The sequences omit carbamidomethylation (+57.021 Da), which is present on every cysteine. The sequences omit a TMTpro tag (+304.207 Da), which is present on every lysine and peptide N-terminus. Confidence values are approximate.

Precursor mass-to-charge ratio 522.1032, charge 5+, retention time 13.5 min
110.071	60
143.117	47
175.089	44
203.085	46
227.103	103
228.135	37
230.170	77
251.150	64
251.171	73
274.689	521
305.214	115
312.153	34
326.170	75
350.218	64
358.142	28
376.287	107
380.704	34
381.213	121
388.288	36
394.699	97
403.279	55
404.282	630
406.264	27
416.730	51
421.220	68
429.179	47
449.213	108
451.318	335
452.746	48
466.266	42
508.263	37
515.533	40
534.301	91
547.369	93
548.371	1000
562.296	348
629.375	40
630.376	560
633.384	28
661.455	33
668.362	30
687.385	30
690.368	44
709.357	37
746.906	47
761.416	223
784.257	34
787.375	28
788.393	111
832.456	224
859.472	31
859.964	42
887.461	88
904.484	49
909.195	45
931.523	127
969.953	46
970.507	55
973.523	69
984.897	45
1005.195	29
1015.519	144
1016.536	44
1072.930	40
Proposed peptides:
1) VPEMAVPDVHLPEVQLPK, probability 99%
Modified residues: only the fixed ones; Monoisotopic mass: 2605.4799 Da; Bond coverage: 11 of 17; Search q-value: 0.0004; From protein: Periaxin (PRX, Q9BXM0); Taxon: Homo sapiens; Observed mass: 2605.480 Da; Residues the ladder does not order: P2-E3, P7-H10, P12-E13, V14-Q15
Explained peaks:
| m/z | ion |
|---|---|
| 451.318 | y1 +K |
| 548.371 | y2 +P |
| 274.689 | y2^2 |
| 661.455 | y3 +L |
| 404.282 | b1 +V |
| 630.376 | b3 +PE |
| 761.416 | b4 +M |
| 832.456 | b5 +A |
| 931.523 | b6 +V |
| 690.368 | b10^2 |
| 746.906 | b11^2 +L |
| 859.964 | b13^2 +PE |
| 973.523 | b15^2 +VQ |
| 376.287 | a1 |
| 175.089 | internal-MA-28 |
| 203.085 | internal-MA |
| 227.103 | internal-PE |
| 228.135 | internal-VQ |
| 251.150 | internal-HL |
| 312.153 | internal-VPD |
| 326.170 | internal-PEV |
| 350.218 | internal-VHL |
| 358.142 | internal-PEM |
| 429.179 | internal-PEMA |
| 449.213 | internal-PDVH |
| 562.296 | internal-PDVHL |
| 110.071 | H immonium |
| 305.214 | cleaved tag |

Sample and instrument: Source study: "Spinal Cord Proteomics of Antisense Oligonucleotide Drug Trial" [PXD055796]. Sampled organism(s): Homo sapiens. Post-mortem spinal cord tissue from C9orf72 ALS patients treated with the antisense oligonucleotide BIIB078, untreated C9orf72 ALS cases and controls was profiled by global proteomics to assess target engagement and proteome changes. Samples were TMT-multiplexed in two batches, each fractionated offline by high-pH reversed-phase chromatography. Conditions of this sample: run type: fraction series; material: spinal cord tissue; extract: high-pH reversed-phase peptide fraction; fraction: 05. The protease used was trypsin. Which instrument and fragmentation? Orbitrap Astral and HCD.